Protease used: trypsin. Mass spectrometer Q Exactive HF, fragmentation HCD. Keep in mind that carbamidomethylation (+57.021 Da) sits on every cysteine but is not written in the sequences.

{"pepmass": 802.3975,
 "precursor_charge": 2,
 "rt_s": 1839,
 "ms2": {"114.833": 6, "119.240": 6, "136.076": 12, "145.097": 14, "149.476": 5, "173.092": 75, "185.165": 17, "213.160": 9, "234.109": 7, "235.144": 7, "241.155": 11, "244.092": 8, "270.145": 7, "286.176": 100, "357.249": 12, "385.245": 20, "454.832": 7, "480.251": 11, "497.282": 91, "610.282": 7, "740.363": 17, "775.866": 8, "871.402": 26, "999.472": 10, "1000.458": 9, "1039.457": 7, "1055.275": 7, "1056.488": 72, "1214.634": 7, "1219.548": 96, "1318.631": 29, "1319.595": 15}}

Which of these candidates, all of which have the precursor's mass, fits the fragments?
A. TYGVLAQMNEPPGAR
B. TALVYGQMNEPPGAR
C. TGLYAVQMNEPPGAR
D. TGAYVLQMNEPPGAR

B, i.e. TALVYGQMNEPPGAR.

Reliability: firm, 99%
Labelled peaks:
  136.076 Imm-Y
  145.097 a2+
  173.092 b2+
  185.165 LV-CO internal
  213.160 LV internal
  244.092 NE internal
  286.176 b3+
  357.249 a4+
  385.245 b4+
  480.251 y5-NH3+
  497.282 y5+
  610.282 y11++
  740.363 y7+
  871.402 y8+
  999.472 y9+
  1039.457 y10-NH3+
  1056.488 y10+
  1219.548 y11+
  1318.631 y12+